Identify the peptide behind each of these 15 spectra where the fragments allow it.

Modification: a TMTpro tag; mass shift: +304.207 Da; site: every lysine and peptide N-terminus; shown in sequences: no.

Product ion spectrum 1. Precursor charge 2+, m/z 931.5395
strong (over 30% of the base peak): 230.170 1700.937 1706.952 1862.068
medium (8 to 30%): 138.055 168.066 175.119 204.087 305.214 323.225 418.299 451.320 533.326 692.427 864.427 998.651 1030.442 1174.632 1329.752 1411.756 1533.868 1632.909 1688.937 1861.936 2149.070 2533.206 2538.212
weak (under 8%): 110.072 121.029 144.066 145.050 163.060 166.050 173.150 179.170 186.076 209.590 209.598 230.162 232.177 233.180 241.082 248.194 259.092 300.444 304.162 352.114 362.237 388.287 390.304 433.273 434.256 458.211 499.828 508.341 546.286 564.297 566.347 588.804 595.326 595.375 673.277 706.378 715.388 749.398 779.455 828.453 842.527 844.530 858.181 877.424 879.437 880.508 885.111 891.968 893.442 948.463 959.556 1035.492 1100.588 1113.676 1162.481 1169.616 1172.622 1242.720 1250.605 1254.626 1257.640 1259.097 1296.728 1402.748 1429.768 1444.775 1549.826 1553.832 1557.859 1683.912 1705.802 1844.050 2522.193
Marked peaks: 451.320 y1 | 566.347 y2 | 998.651 y3 | 1113.676 y4 | 1242.720 y5 | 1329.752 y6 | 1444.775 y7 | 418.299 b1 | 533.326 b2 | 749.398 b4 | 864.427 b5 | 1296.728 b6 | 1411.756 b7 | 706.378 b7^2 | 390.304 a1 | 1862.068 precursor | 305.214 cleaved tag
Proposed peptide: LDSEDKDK
How sure: very high, 99%
Precursor error: +1.6 ppm

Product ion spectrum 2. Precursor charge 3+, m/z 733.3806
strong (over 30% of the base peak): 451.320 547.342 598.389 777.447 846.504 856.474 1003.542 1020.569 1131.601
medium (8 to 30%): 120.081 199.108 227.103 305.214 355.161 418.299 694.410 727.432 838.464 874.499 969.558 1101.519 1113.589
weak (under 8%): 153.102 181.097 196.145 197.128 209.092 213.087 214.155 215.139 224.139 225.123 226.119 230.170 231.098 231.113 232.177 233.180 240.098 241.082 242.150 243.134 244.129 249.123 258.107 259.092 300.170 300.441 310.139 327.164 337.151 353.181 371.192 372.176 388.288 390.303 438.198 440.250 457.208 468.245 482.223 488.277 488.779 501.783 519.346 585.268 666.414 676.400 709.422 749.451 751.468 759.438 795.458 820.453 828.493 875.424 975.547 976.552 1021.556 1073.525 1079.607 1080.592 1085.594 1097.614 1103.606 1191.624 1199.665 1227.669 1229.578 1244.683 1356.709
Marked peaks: 451.320 y1 | 598.389 y2 | 727.432 y3 | 856.474 y4 | 969.558 y5 | 1097.614 y6 | 418.299 b1 | 547.342 b2 | 694.410 b3 | 875.424 b4 | 1101.519 b6 | 1229.578 b7 | 709.422 y3-H2O | 838.464 y4-H2O | 1079.607 y6-H2O | 1080.592 y6-NH3 | 676.400 b3-H2O | 777.447 b4-H3PO4 | 874.499 b5-H3PO4 | 1003.542 b6-H3PO4 | 1131.601 b7-H3PO4 | 1244.683 b8-H3PO4 | 390.303 a1 | 519.346 a2 | 666.414 a3 | 1073.525 a6 | 199.108 internal-PE-CO | 209.092 internal-PE-H2O | 214.155 internal-QI-CO | 215.139 internal-IE-CO | 225.123 internal-IE-H2O | 227.103 internal-PE | 231.098 internal-EE-CO | 240.098 internal-EQ-H2O | 241.082 internal-EE-H2O | 242.150 internal-QI | 243.134 internal-IE | 258.107 internal-EQ | 259.092 internal-EE | 337.151 internal-PEQ-H2O | 353.181 internal-EQI-H2O | 355.161 internal-PEQ | 371.192 internal-EQI | 372.176 internal-IEE | 468.245 internal-PEQI | 120.081 immonium F | 305.214 cleaved tag
Proposed peptide: IEFT[Phospho]PEQIEEFK
How sure: very high, 99%
Precursor error: -0.2 ppm

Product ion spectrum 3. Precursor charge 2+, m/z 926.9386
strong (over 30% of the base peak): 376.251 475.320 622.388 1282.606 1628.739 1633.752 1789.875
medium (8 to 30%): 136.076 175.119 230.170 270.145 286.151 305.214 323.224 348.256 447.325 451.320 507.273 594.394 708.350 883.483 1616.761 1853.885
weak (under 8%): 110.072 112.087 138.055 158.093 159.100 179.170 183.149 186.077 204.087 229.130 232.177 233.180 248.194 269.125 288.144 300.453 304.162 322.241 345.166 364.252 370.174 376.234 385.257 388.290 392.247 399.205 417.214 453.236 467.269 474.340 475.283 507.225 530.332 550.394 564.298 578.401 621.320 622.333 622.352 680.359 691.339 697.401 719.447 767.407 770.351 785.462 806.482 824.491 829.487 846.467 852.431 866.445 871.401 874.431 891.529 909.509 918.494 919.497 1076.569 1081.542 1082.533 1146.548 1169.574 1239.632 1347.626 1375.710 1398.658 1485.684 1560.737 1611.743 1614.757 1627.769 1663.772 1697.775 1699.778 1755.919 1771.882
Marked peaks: 175.119 y1 | 304.162 y2 | 392.247 b1 | 507.273 b2 | 564.298 b3 | 621.320 b4 | 708.350 b5 | 918.494 b7 | 1076.569 b9 | 1239.632 b10 | 158.093 y1-NH3 | 286.151 y2-H2O | 770.351 y6-CH4SO | 871.401 y7-CH4SO | 1081.542 y9-CH4SO | 1282.606 y12-CH4SO | 1614.757 b13-CH4SO | 364.252 a1 | 680.359 a5 | 112.087 immonium R-NH3 | 136.076 immonium Y | 305.214 cleaved tag
Proposed peptide: SDGGSPITGYYM[Oxidation]ER
How sure: high, 90%
Precursor error: -0.4 ppm

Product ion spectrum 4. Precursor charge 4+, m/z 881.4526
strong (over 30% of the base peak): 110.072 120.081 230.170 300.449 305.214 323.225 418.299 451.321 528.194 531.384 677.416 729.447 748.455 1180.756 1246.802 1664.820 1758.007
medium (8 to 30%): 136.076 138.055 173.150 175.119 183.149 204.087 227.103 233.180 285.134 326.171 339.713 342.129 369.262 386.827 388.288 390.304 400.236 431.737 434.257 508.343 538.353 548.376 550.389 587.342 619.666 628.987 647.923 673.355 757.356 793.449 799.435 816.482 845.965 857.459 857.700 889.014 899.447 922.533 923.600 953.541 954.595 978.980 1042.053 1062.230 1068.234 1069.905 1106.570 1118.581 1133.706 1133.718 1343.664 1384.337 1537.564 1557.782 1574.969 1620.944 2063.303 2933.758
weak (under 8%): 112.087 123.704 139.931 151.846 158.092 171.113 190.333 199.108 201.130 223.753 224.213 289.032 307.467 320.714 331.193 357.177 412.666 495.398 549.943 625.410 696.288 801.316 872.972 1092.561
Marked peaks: 451.321 y1 | 677.416 y3 | 748.455 y4 | 1180.756 y5 | 418.299 b1 | 531.384 b2 | 793.449 b4 | 1620.944 y9-H2O | 1758.007 y10-H2O | 953.541 y11-NH3^2 | 729.447 b4-CH4SO | 390.304 a1 | 342.129 internal-PED | 528.194 internal-PEDAD | 110.072 immonium H | 120.081 immonium F | 305.214 cleaved tag
Proposed peptide: ILM[Oxidation]DS[Phospho]PEDADLFHSEEIKAPEK
How sure: low, 50%
Could also be: ILM[Oxidation]DSPEDADLFHS[Phospho]EEIKAPEK [low, 40%]
The fragments leave the site open.

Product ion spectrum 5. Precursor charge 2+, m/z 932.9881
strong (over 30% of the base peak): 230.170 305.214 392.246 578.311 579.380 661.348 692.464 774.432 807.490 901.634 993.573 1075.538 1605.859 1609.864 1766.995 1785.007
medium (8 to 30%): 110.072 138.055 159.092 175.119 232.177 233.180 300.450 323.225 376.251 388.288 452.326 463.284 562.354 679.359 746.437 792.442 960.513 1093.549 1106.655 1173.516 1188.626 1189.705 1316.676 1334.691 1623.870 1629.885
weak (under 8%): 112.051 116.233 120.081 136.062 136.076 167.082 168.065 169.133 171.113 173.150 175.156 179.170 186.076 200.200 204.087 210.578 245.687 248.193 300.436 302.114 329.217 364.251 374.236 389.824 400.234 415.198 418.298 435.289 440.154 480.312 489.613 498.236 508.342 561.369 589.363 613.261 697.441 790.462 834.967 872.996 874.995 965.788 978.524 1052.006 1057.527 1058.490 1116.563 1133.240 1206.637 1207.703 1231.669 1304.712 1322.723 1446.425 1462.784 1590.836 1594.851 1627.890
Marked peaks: 579.380 y2 | 692.464 y3 | 807.490 y4 | 993.573 y5 | 1106.655 y6 | 392.246 b1 | 463.284 b2 | 578.311 b3 | 1058.490 b6 | 1173.516 b7 | 561.369 y2-H2O | 562.354 y2-NH3 | 790.462 y4-NH3 | 1304.712 y8-H3PO4 | 661.348 b4-H3PO4 | 774.432 b5-H3PO4 | 960.513 b6-H3PO4 | 1075.538 b7-H3PO4 | 1188.626 b8-H3PO4 | 1316.676 b9-H3PO4 | 364.251 a1 | 435.289 a2 | 302.114 internal-WD | 415.198 internal-LWD | 159.092 immonium W | 305.214 cleaved tag
Proposed peptide: SADT[Phospho]LWDIQK
How sure: very high, 99%
Precursor error: -0.7 ppm

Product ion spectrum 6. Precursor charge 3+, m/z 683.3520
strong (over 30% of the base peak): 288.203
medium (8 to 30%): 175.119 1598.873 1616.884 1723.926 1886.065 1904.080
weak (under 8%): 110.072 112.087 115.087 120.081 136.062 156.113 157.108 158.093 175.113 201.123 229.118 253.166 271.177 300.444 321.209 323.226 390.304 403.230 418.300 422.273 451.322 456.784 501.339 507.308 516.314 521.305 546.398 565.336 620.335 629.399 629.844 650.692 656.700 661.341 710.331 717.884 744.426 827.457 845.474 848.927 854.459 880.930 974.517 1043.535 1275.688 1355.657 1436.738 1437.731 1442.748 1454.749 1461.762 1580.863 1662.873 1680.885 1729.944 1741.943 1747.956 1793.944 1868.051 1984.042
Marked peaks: 175.119 y1 | 288.203 y2 | 403.230 y3 | 516.314 y4 | 629.399 y5 | 744.426 y6 | 845.474 y7 | 974.517 y8 | 418.300 b1 | 565.336 b2 | 710.331 b9^2 | 880.930 b12^2 | 157.108 y1-H2O | 158.093 y1-NH3 | 271.177 y2-NH3 | 827.457 y7-H2O | 1043.535 y9-H3PO4 | 501.339 b2-CH4SO | 1355.657 b9-CH4SO | 661.341 b9-H3PO4^2 | 717.884 b10-H3PO4^2 | 1662.873 b12-H3PO4 | 390.304 a1 | 650.692 precursor-H3PO4^3 | 201.123 internal-DL-CO | 229.118 internal-DL | 112.087 immonium R-NH3
Proposed peptide: IM[Oxidation]VSRS[Phospho]ETDLLDIR
How sure: moderate, 70%
Could also be: IM[Oxidation]VS[Phospho]RSETDLLDIR [very low, 25%]
The fragments leave the site open.

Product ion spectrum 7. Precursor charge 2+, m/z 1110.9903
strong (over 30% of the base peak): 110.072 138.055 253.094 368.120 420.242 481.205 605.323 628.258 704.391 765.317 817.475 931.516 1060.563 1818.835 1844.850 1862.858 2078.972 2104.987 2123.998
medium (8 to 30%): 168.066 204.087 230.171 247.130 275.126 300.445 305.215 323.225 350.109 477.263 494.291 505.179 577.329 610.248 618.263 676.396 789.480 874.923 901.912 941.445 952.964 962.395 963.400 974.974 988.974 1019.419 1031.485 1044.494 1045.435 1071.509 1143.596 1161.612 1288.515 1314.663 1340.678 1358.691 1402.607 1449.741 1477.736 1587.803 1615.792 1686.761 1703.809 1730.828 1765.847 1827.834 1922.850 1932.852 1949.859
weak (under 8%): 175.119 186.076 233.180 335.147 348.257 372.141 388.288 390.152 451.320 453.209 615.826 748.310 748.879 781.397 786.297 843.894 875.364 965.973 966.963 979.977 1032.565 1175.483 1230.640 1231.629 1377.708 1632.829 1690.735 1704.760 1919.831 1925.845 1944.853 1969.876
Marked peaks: 628.258 y5 | 765.317 y6 | 420.242 b1 | 477.263 b2 | 605.323 b3 | 704.391 b4 | 817.475 b5 | 931.516 b6 | 1060.563 b7 | 1161.612 b8 | 610.248 y5-H2O | 875.364 y7-H2O | 962.395 y8-H3PO4 | 1143.596 b8-H2O | 1230.640 b9-H3PO4 | 1358.691 b10-H3PO4 | 1862.858 b14-H3PO4 | 577.329 a3 | 676.396 a4 | 789.480 a5 | 1032.565 a7 | 247.130 internal-HH-CO | 253.094 internal-HD | 275.126 internal-HH | 368.120 internal-HDD | 390.152 internal-HHD | 481.205 internal-HDDL | 505.179 internal-HHDD | 110.072 immonium H | 305.215 cleaved tag | 963.400 y8-H3PO4 M+1
Proposed peptide: DGQVINETS[Phospho]QHHDDLE
How sure: very high, 98%
Precursor error: +0.2 ppm

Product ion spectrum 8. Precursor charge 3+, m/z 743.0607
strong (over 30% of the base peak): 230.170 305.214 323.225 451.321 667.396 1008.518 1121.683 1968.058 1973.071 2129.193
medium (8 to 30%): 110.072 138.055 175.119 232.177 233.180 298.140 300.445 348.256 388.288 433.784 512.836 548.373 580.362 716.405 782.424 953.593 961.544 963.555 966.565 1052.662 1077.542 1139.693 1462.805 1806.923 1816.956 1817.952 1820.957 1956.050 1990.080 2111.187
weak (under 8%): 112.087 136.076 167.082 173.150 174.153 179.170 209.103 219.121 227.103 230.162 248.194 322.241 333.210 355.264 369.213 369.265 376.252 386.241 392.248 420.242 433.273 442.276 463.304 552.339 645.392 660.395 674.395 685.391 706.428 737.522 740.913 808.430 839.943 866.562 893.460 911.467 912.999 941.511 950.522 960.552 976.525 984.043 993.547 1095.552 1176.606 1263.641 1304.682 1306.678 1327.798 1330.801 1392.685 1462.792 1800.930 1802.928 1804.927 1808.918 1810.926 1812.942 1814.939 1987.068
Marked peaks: 451.321 y1 | 580.362 y2 | 667.396 y3 | 782.424 y4 | 911.467 y5 | 1008.518 y6 | 737.522 b1 | 369.265 b1^2 | 866.562 b2 | 433.784 b2^2 | 953.593 b3 | 1052.662 b4 | 893.460 y5-H2O | 1077.542 y7-H3PO4 | 1176.606 y8-H3PO4 | 1263.641 y9-H3PO4 | 1392.685 y10-H3PO4 | 1121.683 b5-H3PO4 | 674.395 b7-H3PO4^2 | 1462.805 b8-H3PO4 | 839.943 b10-H3PO4^2 | 305.214 cleaved tag
Proposed peptide: KESVS[Phospho]PEDSEK
How sure: very high, 99%
Precursor error: +0.0 ppm

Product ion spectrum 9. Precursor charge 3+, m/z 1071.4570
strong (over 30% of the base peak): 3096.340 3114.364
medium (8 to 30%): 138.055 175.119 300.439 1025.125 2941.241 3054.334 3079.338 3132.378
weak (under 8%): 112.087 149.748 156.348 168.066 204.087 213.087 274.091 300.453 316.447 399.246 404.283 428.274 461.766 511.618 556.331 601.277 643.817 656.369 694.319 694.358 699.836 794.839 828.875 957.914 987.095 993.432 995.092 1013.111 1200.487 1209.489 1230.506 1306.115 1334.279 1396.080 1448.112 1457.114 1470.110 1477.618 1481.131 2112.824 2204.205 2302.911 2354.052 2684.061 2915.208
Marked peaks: 175.119 y1 | 428.274 y3 | 556.331 y4 | 601.277 y9^2 | 794.839 y12^2 | 404.283 b1 | 656.369 b3 | 2302.911 y18-H3PO4 | 1477.618 b9-H2O | 112.087 immonium R-NH3
Proposed peptide: VHDRS[Phospho]EEEEEEEEEEEEEQPRR
How sure: high, 90%
Precursor error: +3.3 ppm

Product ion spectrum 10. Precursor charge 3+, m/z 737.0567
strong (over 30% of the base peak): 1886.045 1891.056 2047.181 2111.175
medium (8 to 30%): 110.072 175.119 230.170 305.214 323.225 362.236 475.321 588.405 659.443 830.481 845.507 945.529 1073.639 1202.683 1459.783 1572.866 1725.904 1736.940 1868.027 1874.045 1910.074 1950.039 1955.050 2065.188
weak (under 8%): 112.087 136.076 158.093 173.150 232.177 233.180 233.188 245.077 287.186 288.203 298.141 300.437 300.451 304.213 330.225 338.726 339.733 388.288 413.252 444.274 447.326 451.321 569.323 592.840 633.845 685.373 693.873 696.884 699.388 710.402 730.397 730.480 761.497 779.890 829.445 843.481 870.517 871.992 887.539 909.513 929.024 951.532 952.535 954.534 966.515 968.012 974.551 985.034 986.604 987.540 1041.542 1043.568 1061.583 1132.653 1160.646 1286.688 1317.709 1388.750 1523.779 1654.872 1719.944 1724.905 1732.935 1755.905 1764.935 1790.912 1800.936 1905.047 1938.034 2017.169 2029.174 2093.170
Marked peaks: 175.119 y1 | 304.213 y2^2 | 339.733 y3^2 | 413.252 y4^2 | 362.236 b1 | 475.321 b2 | 588.405 b3 | 659.443 b4 | 730.480 b5 | 845.507 b6 | 974.551 b7 | 1061.583 b8 | 1160.646 b9 | 158.093 y1-NH3 | 761.497 y4-CH4SO | 951.532 y6-H3PO4 | 569.323 y8-H3PO4^2 | 633.845 y9-H3PO4^2 | 1523.779 y12-H3PO4 | 1043.568 b8-H2O | 1286.688 b11-H3PO4 | 447.326 a2 | 1132.653 a9 | 112.087 immonium R-NH3 | 305.214 cleaved tag | 952.535 y6-H3PO4 M+1
Proposed peptide: GILAADESVGS[Phospho]M[Oxidation]AKR
How sure: high, 95%
Precursor error: +0.5 ppm

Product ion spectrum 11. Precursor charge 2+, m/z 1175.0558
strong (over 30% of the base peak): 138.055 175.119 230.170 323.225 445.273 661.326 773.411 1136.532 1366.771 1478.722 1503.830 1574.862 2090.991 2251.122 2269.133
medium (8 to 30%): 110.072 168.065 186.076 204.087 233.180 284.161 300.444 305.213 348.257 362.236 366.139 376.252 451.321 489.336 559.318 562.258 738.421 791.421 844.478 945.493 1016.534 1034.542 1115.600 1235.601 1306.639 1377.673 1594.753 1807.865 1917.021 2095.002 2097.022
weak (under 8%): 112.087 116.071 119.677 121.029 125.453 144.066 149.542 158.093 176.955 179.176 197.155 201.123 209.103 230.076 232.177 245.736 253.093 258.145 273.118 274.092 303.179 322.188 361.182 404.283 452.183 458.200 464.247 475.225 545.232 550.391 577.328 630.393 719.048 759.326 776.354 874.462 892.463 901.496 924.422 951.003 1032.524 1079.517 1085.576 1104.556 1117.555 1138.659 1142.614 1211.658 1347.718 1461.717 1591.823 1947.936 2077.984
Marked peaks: 175.119 y1 | 361.182 y3 | 475.225 y4 | 562.258 y5 | 661.326 y6 | 776.354 y7 | 1079.517 y10 | 1136.532 y11 | 1235.601 y12 | 1306.639 y13 | 1377.673 y14 | 1478.722 y15 | 362.236 b1 | 158.093 y1-NH3 | 273.118 y2-NH3 | 458.200 y4-NH3 | 545.232 y5-NH3 | 759.326 y7-NH3 | 445.273 b2-H3PO4 | 559.318 b4-H3PO4 | 773.411 b6-H3PO4 | 874.462 b7-H3PO4 | 945.493 b8-H3PO4 | 1016.534 b9-H3PO4 | 1115.600 b10-H3PO4 | 112.087 immonium R-NH3 | 305.213 cleaved tag
Proposed peptide: GT[Phospho]GGVDTAAVGGVFDVSNADR
How sure: high, 90%
Could also be: GTGGVDT[Phospho]AAVGGVFDVSNADR [very low, 5%]
The fragments leave the site open.
Precursor error: +0.0 ppm

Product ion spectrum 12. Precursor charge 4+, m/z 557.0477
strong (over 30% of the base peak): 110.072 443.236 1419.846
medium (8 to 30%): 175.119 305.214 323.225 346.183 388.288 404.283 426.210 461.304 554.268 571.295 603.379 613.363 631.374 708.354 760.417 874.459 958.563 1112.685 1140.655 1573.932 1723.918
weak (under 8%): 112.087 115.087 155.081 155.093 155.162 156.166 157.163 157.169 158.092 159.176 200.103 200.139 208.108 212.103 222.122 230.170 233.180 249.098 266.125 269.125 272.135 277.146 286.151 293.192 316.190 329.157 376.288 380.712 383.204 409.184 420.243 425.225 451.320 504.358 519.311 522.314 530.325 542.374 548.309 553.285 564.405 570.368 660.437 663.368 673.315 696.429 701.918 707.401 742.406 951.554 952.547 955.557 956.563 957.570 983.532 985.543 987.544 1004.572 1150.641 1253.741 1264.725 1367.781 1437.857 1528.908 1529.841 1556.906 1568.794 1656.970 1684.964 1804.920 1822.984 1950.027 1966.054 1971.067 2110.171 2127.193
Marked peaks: 175.119 y1 | 346.183 y4 | 443.236 y5 | 222.122 y5^2 | 571.295 y6 | 286.151 y6^2 | 708.354 y7 | 1140.655 y8 | 1253.741 y9 | 1367.781 y10 | 404.283 b1 | 461.304 b2 | 158.092 y1-NH3 | 272.135 y3-NH3 | 329.157 y4-NH3 | 426.210 y5-NH3 | 554.268 y6-NH3 | 1723.918 y14-H3PO4 | 530.325 b3-H3PO4 | 631.374 b4-H3PO4 | 760.417 b5-H3PO4 | 874.459 b6-H3PO4 | 987.544 b7-H3PO4 | 1419.846 b8-H3PO4 | 1556.906 b9-H3PO4 | 1684.964 b10-H3PO4 | 376.288 a1 | 155.081 internal-PG | 212.103 internal-PGG | 266.125 internal-HQ | 269.125 internal-PGGG | 542.374 internal-KH-CO | 570.368 internal-KH | 660.437 internal-NIK | 110.072 immonium H | 112.087 immonium R-NH3 | 305.214 cleaved tag
Proposed peptide: VGS[Phospho]TENIKHQPGGGR
How sure: high, 85%
Could also be: VGST[Phospho]ENIKHQPGGGR [very low, 10%]
The fragments leave the site open.
Precursor error: +0.3 ppm

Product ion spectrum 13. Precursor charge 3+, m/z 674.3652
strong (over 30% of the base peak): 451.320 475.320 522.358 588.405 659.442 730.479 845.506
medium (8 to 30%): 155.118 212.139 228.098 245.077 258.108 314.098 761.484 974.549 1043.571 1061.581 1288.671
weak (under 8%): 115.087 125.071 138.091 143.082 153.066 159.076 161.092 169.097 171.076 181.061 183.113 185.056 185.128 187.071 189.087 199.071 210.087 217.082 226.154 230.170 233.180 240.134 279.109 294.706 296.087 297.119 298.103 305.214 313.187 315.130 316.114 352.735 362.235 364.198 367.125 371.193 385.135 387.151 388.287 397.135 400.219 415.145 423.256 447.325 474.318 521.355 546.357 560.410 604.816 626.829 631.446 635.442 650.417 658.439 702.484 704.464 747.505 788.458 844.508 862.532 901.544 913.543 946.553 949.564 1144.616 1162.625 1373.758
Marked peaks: 451.320 y1 | 522.358 y2 | 635.442 y3 | 362.235 b1 | 475.320 b2 | 588.405 b3 | 659.442 b4 | 730.479 b5 | 845.506 b6 | 974.549 b7 | 1061.581 b8 | 1162.625 b9 | 704.464 y4-H3PO4 | 352.735 y4-H3PO4^2 | 761.484 y5-H3PO4 | 862.532 y6-H3PO4 | 949.564 y7-H3PO4 | 1043.571 b8-H2O | 1144.616 b9-H2O | 1288.671 b11-H3PO4 | 447.325 a2 | 560.410 a3 | 631.446 a4 | 702.484 a5 | 946.553 a7 | 115.087 internal-AA-CO | 143.082 internal-AA | 159.076 internal-TG | 161.092 internal-ST-CO | 171.076 internal-ST-H2O | 185.128 internal-LA | 187.071 internal-AD | 189.087 internal-ST | 199.071 internal-ES-H2O | 217.082 internal-ES | 245.077 internal-DE | 258.108 internal-AAD | 298.103 internal-ADE-H2O | 316.114 internal-ADE | 371.193 internal-LAAD | 387.151 internal-AADE | 305.214 cleaved tag
Proposed peptide: GILAADESTGS[Phospho]IAK
How sure: very high, 99%
Precursor error: -0.1 ppm

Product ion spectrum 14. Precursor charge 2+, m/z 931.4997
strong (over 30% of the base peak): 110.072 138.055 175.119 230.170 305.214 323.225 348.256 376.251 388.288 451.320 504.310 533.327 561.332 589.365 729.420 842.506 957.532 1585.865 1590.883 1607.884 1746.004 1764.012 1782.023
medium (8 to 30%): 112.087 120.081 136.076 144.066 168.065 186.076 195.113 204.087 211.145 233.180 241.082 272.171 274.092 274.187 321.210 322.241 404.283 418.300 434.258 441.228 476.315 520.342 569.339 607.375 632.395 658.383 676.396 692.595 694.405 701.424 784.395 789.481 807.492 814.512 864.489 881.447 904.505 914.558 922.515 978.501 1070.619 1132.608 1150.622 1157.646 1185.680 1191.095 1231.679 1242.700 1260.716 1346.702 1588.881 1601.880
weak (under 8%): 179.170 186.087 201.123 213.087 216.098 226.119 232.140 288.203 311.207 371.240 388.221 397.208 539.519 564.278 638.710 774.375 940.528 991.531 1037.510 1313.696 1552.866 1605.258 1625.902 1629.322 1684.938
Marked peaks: 451.320 y1 | 376.251 b1 | 504.310 b2 | 561.332 b3 | 658.383 b4 | 729.420 b5 | 842.506 b6 | 957.532 b7 | 1070.619 b8 | 1157.646 b9 | 520.342 y2-H3PO4 | 607.375 y3-H3PO4 | 694.405 y4-H3PO4 | 774.375 y4-H2O | 807.492 y5-H3PO4 | 922.515 y6-H3PO4 | 1260.716 y10-H3PO4 | 1313.696 b11-H3PO4 | 348.256 a1 | 476.315 a2 | 701.424 a5 | 814.512 a6 | 226.119 internal-GPA | 397.208 internal-PAID | 305.214 cleaved tag
Proposed peptide: AQGPAIDLSSS[Phospho]K
How sure: high, 95%
Precursor error: +0.3 ppm

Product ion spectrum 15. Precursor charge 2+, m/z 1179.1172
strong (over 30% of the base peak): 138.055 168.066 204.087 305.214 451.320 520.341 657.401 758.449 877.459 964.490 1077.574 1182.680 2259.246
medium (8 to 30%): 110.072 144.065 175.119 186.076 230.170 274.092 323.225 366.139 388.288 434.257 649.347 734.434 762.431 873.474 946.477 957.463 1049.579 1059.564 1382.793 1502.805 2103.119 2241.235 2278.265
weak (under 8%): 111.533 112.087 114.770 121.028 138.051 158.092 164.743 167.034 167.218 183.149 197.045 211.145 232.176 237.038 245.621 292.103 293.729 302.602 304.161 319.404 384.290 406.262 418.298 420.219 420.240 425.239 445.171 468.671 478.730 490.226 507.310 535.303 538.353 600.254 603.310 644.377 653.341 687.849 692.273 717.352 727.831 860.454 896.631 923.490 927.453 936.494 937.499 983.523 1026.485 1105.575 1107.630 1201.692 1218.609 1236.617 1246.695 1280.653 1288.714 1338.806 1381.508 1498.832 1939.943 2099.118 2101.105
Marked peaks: 451.320 y1 | 1280.653 y8 | 434.257 b1 | 535.303 b2 | 649.347 b3 | 762.431 b4 | 877.459 b5 | 964.490 b6 | 1077.574 b7 | 520.341 y2-H3PO4 | 657.401 y3-H3PO4 | 758.449 y4-H3PO4 | 873.474 y5-H3PO4 | 1182.680 y8-H3PO4 | 1382.793 y10-H3PO4 | 946.477 b6-H2O | 1059.564 b7-H2O | 406.262 a1 | 507.310 a2 | 734.434 a4 | 936.494 a6 | 1049.579 a7 | 183.149 internal-LP-CO | 211.145 internal-LP | 425.239 internal-PLVD | 110.072 immonium H | 305.214 cleaved tag
Proposed peptide: ETNLDSLPLVDTHS[Phospho]K
How sure: high, 90%
Could also be: ETNLDSLPLVDT[Phospho]HSK [very low, 10%]
The fragments leave the site open.
Precursor error: +1.1 ppm

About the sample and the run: Taxon: Homo sapiens. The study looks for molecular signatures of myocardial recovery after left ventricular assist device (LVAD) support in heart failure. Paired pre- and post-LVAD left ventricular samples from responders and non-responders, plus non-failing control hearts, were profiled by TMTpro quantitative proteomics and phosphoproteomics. SP3 digestion with Lys-C/trypsin, serial TiO2 then Fe-NTA phosphopeptide enrichment, TMTpro labelling, high-pH reversed-phase fractionation into 12 fractions, nanoLC C18 on Q Exactive HF-X, MS2 by HCD. The peptides come from proteins digested with trypsin. MS instrument: Q Exactive HF-X. Fragments with a clear isotope pattern were recalculated as singly charged ions.